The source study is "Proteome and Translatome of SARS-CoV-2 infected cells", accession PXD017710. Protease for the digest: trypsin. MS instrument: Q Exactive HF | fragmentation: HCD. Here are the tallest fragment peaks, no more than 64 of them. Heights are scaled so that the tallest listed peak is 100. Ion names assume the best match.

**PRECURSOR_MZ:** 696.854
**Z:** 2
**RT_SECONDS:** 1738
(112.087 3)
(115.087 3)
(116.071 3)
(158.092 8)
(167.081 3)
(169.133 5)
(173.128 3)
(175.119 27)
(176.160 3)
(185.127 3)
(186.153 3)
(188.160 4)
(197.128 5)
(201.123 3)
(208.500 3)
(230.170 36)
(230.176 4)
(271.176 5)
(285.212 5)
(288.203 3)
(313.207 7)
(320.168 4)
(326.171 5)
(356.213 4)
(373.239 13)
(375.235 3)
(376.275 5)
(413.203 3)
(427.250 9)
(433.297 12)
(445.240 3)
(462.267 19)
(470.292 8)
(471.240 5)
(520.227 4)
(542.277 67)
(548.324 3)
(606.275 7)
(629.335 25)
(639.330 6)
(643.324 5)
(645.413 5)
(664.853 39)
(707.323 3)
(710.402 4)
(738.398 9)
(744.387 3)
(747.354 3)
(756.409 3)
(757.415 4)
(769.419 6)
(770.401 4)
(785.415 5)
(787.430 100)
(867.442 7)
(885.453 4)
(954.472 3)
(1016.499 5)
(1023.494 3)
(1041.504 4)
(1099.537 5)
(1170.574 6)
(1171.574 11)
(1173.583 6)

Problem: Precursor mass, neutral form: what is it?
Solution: Take the m/z, subtract 1.00728, multiply what remains by 2, and you get 1391.693 Da.

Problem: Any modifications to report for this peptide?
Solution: Yes. To report: a TMT 6/10/11-plex tag on the N-terminus and oxidation on M1.

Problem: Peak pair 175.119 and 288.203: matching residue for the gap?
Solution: The gap is 113.084, which matches leucine or isoleucine (L/I), residue mass 113.084.

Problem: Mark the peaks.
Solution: 112.087 -> immonium R-NH3; 158.092 -> y1-NH3; 175.119 -> y1; 230.170 -> tag ion; 271.176 -> y2-NH3; 288.203 -> y2; 326.171 -> int(PVE); 375.235 -> y3; 413.203 -> int(PVES); 427.250 -> b2-CH4SO; 445.240 -> y4-NH3; 462.267 -> y4; 542.277 -> b3-CH4SO; 606.275 -> b3; 639.330 -> b4-CH4SO; 664.853 -> p-CH4SO^2; 738.398 -> b5-CH4SO; 769.419 -> y7-H2O; 770.401 -> y7-NH3; 787.430 -> y7; 867.442 -> b6-CH4SO; 954.472 -> b7-CH4SO; 1016.499 -> y9; 1041.504 -> b8-CH4SO

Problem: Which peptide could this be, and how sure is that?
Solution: [TMT6plex]-M[Oxidation]NDPVESSLR (0.99)

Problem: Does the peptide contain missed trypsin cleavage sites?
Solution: Missed cleavages: none.

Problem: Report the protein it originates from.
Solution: Ankyrin-3 (ANK3, Q12955), residues 1320 to 1329.

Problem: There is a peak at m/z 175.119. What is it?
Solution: At m/z 175.119: y1, corresponding to the last residue (R), charge 1+.